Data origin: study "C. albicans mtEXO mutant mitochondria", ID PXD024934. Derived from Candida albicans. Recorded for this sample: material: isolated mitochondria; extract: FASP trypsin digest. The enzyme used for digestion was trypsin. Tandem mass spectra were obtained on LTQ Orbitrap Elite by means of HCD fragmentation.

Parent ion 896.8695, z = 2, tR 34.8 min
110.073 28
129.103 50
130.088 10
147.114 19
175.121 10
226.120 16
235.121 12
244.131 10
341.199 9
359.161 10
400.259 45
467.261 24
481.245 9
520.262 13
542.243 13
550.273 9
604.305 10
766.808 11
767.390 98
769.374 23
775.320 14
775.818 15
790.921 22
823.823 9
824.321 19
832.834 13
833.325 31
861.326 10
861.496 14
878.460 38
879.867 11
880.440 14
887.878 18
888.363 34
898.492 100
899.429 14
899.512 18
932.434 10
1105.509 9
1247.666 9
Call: KDDEEEDKFDAMGNK plus a sodium ion in place of a proton (+21.982 Da), site not determined - fairly high
Source protein: Elongation factor 3 (CEF3, P25997); Location: 996-1010; Species: Candida albicans; Precursor neutral mass: 1791.724 Da
Annotation:
mz,ion
129.10,y1-H2O
888.36,precursor-NH3++
833.33,a7
824.32,y14-NH3++
147.11,y1
887.88,precursor-H2O++
226.12,b2-H2O
775.82,y13++ 13C
775.32,y13++
520.26,y5
832.83,y14++
766.81,b13++
359.16,b3
861.33,b7
244.13,b2
932.43,y8
130.09,y1-NH3
823.82,b14++